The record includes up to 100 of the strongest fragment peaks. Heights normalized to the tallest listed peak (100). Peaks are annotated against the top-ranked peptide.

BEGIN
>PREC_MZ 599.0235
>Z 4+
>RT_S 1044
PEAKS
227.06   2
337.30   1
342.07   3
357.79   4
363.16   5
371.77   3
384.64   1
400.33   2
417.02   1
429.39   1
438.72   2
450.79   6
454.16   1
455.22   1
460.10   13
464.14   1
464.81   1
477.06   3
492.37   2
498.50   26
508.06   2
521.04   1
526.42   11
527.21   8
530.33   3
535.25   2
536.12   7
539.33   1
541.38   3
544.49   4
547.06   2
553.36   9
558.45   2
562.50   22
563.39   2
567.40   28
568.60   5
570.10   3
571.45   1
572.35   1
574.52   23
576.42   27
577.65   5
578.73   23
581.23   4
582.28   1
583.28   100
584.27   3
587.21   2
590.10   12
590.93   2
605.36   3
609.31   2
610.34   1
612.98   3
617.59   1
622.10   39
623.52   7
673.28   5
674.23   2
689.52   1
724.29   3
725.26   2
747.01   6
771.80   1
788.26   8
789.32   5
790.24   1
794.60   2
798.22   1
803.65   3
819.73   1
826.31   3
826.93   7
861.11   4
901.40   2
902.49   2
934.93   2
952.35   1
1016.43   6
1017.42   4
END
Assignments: 363.16 y3 | 673.28 y5 | 788.26 y6 | 901.40 y7 | 1016.43 y8 | 622.10 y10(2+) | 826.31 y14(2+) | 605.36 b3 | 371.77 b4(2+) | 576.42 b8(2+) | 460.10 b10(3+) | 747.01 b11(2+) | 498.50 b11(3+) | 861.11 b13(2+) | 574.52 b13(3+) | 567.40 b8-18(2+) | 526.42 y4 or y13-18(3+) | 674.23 y5 13C | 789.32 y6 13C | 1017.42 y8 13C
Possible peptides:
  (tmt)-LM(ox)DHGQSHPEDIDM(ox)YSTR, 0.99
Mods: a TMT 6/10/11-plex tag on the N-terminus, oxidation on M2 and oxidation on M14
Calculated mass: 2392.0627 Da
Matched intensity: 42%
Protein match: MICOS complex subunit MIC27 (APOOL, Q6UXV4)

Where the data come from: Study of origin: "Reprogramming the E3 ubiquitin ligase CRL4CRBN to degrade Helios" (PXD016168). The origin of the sample is Homo sapiens. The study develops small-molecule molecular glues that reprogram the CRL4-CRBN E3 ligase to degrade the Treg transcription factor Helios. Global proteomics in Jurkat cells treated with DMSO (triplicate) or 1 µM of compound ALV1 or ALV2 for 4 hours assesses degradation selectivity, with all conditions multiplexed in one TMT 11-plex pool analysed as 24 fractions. Experimental condition: run type: fraction series; strain: Jurkat; material: cells; health: T-cell acute lymphoblastic leukemia cell line; time: 4 hours; tmt channels: vehicle (DMSO) x3, ALV1 1 µM, ALV2 1 µM; fraction: 1. The digestion used trypsin. Precursors were fragmented using CID; instrument: Orbitrap Fusion Lumos. Expect fragment mass errors of up to 0.5 m/z.